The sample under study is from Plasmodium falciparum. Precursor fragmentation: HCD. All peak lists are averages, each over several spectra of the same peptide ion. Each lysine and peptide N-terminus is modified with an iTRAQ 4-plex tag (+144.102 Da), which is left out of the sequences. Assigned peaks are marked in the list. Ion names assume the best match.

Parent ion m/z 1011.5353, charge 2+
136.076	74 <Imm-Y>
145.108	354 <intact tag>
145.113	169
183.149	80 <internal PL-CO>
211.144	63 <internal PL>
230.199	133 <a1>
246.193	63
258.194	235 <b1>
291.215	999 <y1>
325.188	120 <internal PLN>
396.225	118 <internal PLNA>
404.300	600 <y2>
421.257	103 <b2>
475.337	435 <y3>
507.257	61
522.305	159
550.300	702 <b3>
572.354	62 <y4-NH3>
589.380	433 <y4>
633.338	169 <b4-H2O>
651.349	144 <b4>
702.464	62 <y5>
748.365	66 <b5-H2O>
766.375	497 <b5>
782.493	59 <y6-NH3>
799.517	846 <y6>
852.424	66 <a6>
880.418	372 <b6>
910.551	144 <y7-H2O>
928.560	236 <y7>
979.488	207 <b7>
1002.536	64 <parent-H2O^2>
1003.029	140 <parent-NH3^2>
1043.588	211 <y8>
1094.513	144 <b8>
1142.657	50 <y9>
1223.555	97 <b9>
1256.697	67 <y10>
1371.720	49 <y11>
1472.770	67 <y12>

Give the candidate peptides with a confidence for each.
IYETDNVDEPLNAIK, probability 99%